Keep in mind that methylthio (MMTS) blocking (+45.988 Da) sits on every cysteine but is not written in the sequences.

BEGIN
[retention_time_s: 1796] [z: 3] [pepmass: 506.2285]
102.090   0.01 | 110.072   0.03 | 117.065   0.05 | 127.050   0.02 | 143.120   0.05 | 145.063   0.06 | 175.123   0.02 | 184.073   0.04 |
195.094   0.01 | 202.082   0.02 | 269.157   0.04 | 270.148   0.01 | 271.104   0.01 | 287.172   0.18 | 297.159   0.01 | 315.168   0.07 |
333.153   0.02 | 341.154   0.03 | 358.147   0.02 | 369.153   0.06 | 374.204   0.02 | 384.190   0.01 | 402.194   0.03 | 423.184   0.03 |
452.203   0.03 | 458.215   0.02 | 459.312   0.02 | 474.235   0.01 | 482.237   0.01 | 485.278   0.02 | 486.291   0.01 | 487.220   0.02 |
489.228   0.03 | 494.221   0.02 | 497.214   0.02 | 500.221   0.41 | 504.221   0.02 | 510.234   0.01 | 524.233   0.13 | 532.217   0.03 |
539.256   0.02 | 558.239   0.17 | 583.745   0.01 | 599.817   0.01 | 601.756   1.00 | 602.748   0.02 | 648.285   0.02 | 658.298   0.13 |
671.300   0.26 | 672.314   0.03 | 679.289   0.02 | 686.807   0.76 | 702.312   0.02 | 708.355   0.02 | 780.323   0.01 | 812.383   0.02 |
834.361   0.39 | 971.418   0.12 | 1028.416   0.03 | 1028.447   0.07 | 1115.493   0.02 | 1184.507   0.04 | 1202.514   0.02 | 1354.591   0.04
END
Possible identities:
1. GSGLSSGHYFTCVR | firm
PTMs: only the fixed ones | Calculated monoisotopic mass: 1515.6599 Da | Error: +2.5 ppm | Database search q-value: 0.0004 | Protein: Ubiquitin carboxyl-terminal hydrolase (Tb10.70.5540, Q38C23)
Fragment matches: [(110.072, "imm H"), (117.065, "a2"), (127.050, "b2-H2O"), (145.063, "b2"), (184.073, "b3-H2O"), (202.082, "b3"), (287.172, "a4"), (297.159, "b4-H2O"), (315.168, "b4"), (333.153, "b8-H2O²⁺"), (358.147, "int. GHY"), (369.153, "int. SSGH"), (374.204, "a5"), (384.190, "b5-H2O"), (402.194, "b5"), (423.184, "y3"), (458.215, "y12³⁺"), (487.220, "y13³⁺"), (489.228, "b6"), (497.214, "b10²⁺"), (500.221, "precursor-H2O³⁺"), (524.233, "y4"), (558.239, "y9²⁺"), (601.756, "y10²⁺"), (658.298, "y11²⁺"), (671.300, "y5"), (672.314, "y5+i"), (686.807, "y12²⁺"), (834.361, "y6"), (971.418, "y7"), (1028.447, "y8"), (1115.493, "y9"), (1184.507, "y10-H2O"), (1202.514, "y10"), (1354.591, "y12-H2O")]

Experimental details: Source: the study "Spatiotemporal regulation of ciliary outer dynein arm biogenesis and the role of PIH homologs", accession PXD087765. The analysed material came from Trypanosoma brucei. Sample conditions: genotype: PIH1D1 RNAi knockdown. The enzyme used for digestion was trypsin. Instrument | TripleTOF 5600.